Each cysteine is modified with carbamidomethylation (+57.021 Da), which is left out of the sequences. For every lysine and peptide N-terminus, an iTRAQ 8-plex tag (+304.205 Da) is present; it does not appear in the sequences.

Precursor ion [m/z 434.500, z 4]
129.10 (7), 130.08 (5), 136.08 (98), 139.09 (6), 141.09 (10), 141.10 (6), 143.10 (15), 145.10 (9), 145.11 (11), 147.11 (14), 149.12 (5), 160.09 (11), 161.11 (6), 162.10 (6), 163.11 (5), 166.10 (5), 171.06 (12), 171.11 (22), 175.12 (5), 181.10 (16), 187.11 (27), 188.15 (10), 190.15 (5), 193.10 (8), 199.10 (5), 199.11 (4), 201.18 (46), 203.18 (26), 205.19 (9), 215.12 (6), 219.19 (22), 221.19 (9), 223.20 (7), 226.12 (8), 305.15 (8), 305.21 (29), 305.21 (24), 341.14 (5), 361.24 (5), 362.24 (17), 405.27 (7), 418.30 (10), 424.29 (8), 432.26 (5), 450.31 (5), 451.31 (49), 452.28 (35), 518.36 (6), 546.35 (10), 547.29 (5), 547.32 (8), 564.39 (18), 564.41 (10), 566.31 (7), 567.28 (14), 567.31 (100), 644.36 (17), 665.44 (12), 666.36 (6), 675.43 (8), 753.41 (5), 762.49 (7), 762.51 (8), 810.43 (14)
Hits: {"FDVSGYPTIK": "50%", "FDVSGYPTLK": "50%"}
Leucine and isoleucine cannot be told apart here.
Precursor neutral mass: 1733.971 Da
Peak assignments for the first candidate: 451.31 [y1], 564.39 [y2], 665.44 [y3], 762.51 [y4], 452.28 [b1], 567.31 [b2], 753.41 [b4], 810.43 [b5], 424.29 [a1], 136.08 [immonium Y], 305.21 [cleaved tag]

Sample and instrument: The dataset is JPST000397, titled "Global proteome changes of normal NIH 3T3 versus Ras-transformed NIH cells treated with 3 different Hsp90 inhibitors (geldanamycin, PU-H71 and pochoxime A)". Sample species: Mus musculus. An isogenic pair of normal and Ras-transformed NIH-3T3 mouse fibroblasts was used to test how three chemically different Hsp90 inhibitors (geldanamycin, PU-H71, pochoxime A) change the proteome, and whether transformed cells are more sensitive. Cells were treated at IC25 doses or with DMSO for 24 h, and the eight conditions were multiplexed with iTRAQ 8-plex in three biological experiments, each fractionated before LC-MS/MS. Recorded for this sample: material: cultured fibroblast cells; time: 24 h treatment; medium: DMEM with 10% fetal bovine serum; mixed in run: normal NIH-3T3 and Ras-transformed NIH-3T3 cells treated with vehicle (DMSO), geldanamycin, PU-H71 or pochoxime A. The sample was digested using trypsin. Instrument | TripleTOF 5600.